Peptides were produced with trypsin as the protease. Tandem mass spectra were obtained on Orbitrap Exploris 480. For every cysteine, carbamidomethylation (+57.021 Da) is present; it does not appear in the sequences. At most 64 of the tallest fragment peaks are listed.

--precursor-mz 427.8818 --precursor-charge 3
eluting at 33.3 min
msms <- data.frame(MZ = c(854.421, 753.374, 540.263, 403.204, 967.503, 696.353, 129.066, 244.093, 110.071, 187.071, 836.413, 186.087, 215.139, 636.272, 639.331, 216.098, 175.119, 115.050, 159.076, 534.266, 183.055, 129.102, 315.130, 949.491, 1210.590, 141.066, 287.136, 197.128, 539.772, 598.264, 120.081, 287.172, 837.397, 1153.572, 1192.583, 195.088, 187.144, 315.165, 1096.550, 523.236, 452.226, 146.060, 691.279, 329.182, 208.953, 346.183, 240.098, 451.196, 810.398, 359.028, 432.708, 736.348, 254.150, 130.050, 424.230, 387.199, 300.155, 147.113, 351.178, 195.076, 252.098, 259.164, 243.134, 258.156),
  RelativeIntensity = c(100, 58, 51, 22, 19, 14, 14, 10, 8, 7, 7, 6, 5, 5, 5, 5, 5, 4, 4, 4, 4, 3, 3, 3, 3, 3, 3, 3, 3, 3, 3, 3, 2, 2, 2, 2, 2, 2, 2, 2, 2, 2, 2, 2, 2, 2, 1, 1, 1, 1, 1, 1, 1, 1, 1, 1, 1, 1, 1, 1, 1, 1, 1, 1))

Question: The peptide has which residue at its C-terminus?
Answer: R, arginine.

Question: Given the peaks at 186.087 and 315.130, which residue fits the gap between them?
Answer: The step is 129.043; glutamate (E) has residue mass 129.043 and matches it.

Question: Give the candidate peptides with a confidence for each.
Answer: AGGEITGGVHGGNR
Conf.: high, 99%
Not ruled out: none found

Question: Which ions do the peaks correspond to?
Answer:
mz,ion
110.07,immonium H
115.05,int GG
129.07,b2
141.07,int TG-H2O
159.08,int TG
175.12,y1
186.09,b3
187.07,int GE
187.14,int IT-CO
195.09,int HG
197.13,int IT-H2O
215.14,int IT
216.10,int TGG
243.13,int EI
244.09,int GGE
287.14,a4
300.16,int GEI
315.13,b4
315.17,int TGGV
329.18,int ITGG
346.18,y3
351.18,int GGVH
403.20,y4
523.24,y5-NH3
539.77,y11-H2O^2
540.26,y5
639.33,y6
696.35,y7
736.35,y8-NH3
753.37,y8
836.41,y9-H2O
837.40,y9-NH3
854.42,y9
949.49,y10-H2O
967.50,y10
1096.55,y11
1153.57,y12
1192.58,y13-H2O
1210.59,y13

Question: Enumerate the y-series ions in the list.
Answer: y1, y3, y4, y5, y6, y7, y8, y9, y10, y11, y12 and y13.

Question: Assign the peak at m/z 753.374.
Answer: That peak, m/z 753.374, is y8: the last 8 residues (GGVHGGNR), charge 1+.

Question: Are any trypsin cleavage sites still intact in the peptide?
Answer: No.

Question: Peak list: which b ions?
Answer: b2, b3 and b4.